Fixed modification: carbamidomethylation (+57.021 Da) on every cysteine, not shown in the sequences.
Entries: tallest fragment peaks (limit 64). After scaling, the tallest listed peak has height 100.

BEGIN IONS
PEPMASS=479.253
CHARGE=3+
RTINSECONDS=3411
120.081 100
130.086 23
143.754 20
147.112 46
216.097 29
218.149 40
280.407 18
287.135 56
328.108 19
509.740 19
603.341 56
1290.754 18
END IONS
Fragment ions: 120.081: F immonium, 130.086: y1-NH3, 147.112: y1, 216.097: internal-SQ, 218.149: y2, 287.135: internal-SQA, 603.341: y6
Possible identities:
  VQDETFISQAVAK, 90%
Mods: none
Chemical formula: C63H102N16O22
Theoretical neutral mass: 1434.7355 Da
Backbone bonds with an ion: 3 of 12
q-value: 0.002
Taxon: Streptococcus pneumoniae
Observed mass: 1434.737 Da

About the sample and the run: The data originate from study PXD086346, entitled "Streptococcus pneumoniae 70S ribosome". Organism(s): Streptococcus pneumoniae TIGR4. Sample conditions: strain: TIGR4; material: purified 70S ribosome; genotype: wild type; extract: in-gel trypsin digest, three gel slices. Enzymatic digestion was performed using trypsin. The measurements were made on Q Exactive HF.